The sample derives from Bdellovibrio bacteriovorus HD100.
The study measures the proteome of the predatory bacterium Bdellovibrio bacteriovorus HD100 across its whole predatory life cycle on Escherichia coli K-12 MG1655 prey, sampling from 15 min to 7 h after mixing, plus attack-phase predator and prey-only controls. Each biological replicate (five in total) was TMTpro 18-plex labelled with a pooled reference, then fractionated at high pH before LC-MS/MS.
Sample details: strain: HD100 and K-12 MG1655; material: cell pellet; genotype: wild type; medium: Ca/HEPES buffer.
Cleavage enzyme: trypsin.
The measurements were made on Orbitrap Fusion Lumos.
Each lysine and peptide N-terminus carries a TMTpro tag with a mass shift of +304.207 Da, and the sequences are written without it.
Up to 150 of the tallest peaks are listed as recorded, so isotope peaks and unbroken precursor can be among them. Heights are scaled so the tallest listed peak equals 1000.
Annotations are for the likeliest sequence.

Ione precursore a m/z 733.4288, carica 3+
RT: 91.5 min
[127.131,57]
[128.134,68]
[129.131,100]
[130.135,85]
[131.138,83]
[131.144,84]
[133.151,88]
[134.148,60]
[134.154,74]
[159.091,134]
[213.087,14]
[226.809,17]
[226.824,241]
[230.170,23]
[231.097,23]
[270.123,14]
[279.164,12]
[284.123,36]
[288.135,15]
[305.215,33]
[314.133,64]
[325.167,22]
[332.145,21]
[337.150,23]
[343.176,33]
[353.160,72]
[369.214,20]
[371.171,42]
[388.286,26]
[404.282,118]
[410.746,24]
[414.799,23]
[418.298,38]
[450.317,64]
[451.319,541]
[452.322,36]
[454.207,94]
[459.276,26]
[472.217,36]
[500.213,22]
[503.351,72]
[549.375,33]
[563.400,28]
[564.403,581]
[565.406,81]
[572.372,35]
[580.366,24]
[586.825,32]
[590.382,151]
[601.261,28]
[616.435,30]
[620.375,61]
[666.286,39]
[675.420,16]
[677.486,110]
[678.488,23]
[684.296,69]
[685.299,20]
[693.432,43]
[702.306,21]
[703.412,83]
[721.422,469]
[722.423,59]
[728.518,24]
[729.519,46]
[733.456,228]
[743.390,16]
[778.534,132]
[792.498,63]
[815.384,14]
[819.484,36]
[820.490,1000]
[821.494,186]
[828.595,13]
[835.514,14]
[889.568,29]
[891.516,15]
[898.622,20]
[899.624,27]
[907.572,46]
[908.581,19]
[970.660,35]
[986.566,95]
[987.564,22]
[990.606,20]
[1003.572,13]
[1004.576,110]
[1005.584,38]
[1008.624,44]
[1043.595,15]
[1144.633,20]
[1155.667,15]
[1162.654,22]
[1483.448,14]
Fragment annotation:
* 451.319 = y1 +K
* 564.403 = y2 +L
* 677.486 = y3 +L
* 778.534 = y4 +T
* 907.572 = y5 +E
* 1008.624 = y6 +T
* 404.282 = b1 +V
* 503.351 = b2 +V
* 590.382 = b3 +S
* 721.422 = b4 +M
* 820.490 = b5 +V
* 1004.576 = b7 +PS
* 889.568 = y5-H2O
* 990.606 = y6-H2O
* 572.372 = b3-H2O
* 703.412 = b4-H2O
* 986.566 = b7-H2O
* 693.432 = a4
* 792.498 = a5
* 213.087 = int. TE-H2O
* 231.097 = int. TE
* 270.123 = int. WT-H2O
* 288.135 = int. WT
* 314.133 = int. TET-H2O
* 332.145 = int. TET
* 353.160 = int. PSW-H2O
* 371.171 = int. PSW
* 472.217 = int. PSWT
* 601.261 = int. PSWTE
* 702.306 = int. PSWTET
* 159.091 = W immonium
* 305.215 = whole tag
* 127.131 = tag reporter
* 128.134 = tag reporter
* 129.131 = tag reporter
* 130.135 = tag reporter
* 131.138 = tag reporter
* 131.144 = tag reporter
* 133.151 = tag reporter
* 134.148 = tag reporter
* 134.154 = tag reporter
* 452.322 = y1 M+1
* 565.406 = y2 M+1
* 678.488 = y3 M+1
* 722.423 = b4 M+1
* 821.494 = b5 M+1
* 908.581 = y5 M+1
* 987.564 = b7-H2O M+1
* 1005.584 = b7 M+1
Top hit: VVSMVPSWTETLLK
Reliability: 0.99
Not ruled out: none in contention
Molecular formula: C89[13C]14H170N18[15N]4O27S; Mass error: -1.4 ppm; Backbone bonds with an ion: 12 of 13; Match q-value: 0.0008